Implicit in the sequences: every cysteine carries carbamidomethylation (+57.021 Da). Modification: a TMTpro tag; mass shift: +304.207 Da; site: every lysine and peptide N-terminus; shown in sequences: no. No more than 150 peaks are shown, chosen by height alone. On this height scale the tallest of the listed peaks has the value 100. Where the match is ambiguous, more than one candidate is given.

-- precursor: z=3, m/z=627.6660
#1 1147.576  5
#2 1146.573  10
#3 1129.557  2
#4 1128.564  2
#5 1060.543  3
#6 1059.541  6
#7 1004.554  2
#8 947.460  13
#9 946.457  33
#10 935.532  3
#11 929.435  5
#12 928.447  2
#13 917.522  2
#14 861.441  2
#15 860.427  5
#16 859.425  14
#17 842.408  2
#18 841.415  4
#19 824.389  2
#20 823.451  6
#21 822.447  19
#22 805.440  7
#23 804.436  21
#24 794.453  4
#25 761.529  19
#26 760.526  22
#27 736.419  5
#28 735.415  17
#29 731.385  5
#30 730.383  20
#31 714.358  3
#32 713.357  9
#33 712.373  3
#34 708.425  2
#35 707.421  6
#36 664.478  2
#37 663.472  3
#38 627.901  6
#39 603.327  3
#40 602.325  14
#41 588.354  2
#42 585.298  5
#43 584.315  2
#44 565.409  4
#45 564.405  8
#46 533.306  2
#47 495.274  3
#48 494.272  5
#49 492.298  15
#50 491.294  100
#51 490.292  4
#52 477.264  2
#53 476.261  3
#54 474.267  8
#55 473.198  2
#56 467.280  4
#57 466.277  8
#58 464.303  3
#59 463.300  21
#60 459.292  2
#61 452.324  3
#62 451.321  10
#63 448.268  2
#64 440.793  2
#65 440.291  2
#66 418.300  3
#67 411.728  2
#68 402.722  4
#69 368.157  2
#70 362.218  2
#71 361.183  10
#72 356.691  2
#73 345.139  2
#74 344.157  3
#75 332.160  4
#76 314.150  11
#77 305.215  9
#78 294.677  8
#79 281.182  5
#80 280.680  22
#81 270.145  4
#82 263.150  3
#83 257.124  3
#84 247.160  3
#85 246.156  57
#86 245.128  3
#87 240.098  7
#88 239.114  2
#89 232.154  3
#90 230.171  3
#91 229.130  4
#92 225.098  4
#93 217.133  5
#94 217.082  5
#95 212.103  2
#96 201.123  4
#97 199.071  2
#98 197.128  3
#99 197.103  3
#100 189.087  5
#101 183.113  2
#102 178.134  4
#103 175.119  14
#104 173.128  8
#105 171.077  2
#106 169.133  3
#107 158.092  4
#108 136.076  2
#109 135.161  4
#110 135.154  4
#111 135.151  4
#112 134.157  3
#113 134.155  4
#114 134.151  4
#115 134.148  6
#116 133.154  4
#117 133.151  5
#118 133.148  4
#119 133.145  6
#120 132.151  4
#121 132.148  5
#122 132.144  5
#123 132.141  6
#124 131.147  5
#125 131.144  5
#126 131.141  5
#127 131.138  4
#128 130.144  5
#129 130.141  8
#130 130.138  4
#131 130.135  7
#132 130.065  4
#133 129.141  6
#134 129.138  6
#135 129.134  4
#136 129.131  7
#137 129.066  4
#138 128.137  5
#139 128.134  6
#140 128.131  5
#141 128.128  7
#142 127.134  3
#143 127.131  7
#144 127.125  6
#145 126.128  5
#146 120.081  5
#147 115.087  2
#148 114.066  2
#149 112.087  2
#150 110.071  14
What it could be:
1) WPFSLSEQQLDAR [99%]
PTMs: only the fixed ones
Elemental formula: C79[13C]7H130N20[15N]2O25
Share of listed intensity explained: 76%
Backbone bonds with an ion: 11 of 12
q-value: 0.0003
Source protein: Sorting nexin-27 (SNX27, Q96L92)
Position in protein: 223-235
Order not fixed by the main ion series: P2-F3
Peak identities:
b1 491.294
y2 246.156
y8 946.457
b4-H2O 804.436
a1 463.300
y6 730.383
b4 822.447
b3 735.415
b1 13C 492.298
y1 175.119
y7 859.425
y5 602.325
y8 13C 947.460
int. PFS-H2O 314.150
y3 361.183
y10 1146.573
y6-NH3 713.357
whole tag 305.215
int. SL-CO 173.128
y4 474.267
reporter ion 130.141
reporter ion 127.131
reporter ion 130.135
b4-H2O 13C 805.440
reporter ion 129.131
reporter ion 128.128
y9 1059.541
reporter ion 128.134
b4 13C 823.451
reporter ion 134.148
a3 707.421
reporter ion 129.138
reporter ion 132.141
reporter ion 127.125
reporter ion 129.141
reporter ion 133.145
reporter ion 133.151
reporter ion 132.148
reporter ion 126.128
int. SE 217.082
reporter ion 131.147
reporter ion 130.144
y6 13C 731.385
F immonium 120.081
reporter ion 131.144
int. PF-CO 217.133
reporter ion 131.141
b3 13C 736.419
int. SE-CO 189.087
y8-NH3 929.435
y7 13C 860.427
y5-NH3 585.298
y10 13C 1147.576
reporter ion 132.144
reporter ion 128.137
reporter ion 128.131
reporter ion 135.151
reporter ion 129.134
reporter ion 131.138
y2-NH3 229.130
reporter ion 130.138
y1-NH3 158.092
reporter ion 134.155
reporter ion 132.151
reporter ion 133.154
int. SL 201.123
int. PFS 332.160
reporter ion 133.148
reporter ion 135.161
reporter ion 135.154
a4 794.453
reporter ion 134.151
y7-H2O 841.415
y5 13C 603.327
y2 13C 247.160
y6-H2O 712.373
reporter ion 127.134
reporter ion 134.157
y6-NH3 13C 714.358
int. QQ 257.124
y3-NH3 344.157
int. PF 245.128
a1 13C 464.303
y9 13C 1060.543
b5 935.532
y8-H2O 928.447
y6-H2O++ 356.691
int. SEQ 345.139
y5-H2O 584.315
y7-NH3 842.408
y10-H2O 1128.564
int. SE-H2O 199.071
int. SL-H2O 183.113
b6-H2O 1004.554
R-NH3 immonium 112.087
int. SEQQ 473.198
a3 13C 708.425
b5-H2O 917.522

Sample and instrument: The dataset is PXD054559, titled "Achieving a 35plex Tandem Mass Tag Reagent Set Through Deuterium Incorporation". The biological material was derived from Homo sapiens. Sample details: material: cells. Peptides were generated by digestion with trypsin. Method used for fragmentation: HCD.